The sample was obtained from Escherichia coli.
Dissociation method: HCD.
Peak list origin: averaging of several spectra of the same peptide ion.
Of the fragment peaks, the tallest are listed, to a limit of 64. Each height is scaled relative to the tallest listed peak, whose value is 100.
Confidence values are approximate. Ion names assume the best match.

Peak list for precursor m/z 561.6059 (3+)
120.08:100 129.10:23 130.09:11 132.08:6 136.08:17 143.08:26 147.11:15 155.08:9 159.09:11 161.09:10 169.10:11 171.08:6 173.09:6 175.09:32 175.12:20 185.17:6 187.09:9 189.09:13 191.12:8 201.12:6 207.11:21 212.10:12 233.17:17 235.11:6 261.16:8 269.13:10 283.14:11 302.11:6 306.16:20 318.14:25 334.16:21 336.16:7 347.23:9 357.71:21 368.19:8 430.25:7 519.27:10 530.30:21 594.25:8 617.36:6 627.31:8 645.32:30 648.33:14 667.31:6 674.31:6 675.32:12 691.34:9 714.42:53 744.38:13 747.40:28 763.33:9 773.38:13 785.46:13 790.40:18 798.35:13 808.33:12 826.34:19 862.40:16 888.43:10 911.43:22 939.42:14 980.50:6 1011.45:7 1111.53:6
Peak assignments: 147.11 = y1, 530.30 = y5, 645.32 = y6, 744.38 = y7, 143.08 = b2, 594.25 = b6, 826.34 = b8, 939.42 = b9, 129.10 = y1-H2O, 130.09 = y1-NH3, 201.12 = y2-NH3, 627.31 = y6-H2O, 808.33 = b8-H2O, 798.35 = a8, 911.43 = a9
Plausible peptides: {"AAATQEMTLVDTPNAK with a sodium ion in place of a proton (+21.982 Da) (unlocalised)": "90%"}
Protein match: Proline--tRNA ligase (proS, P16659); Protein positions: 246-261; Taxon: Escherichia coli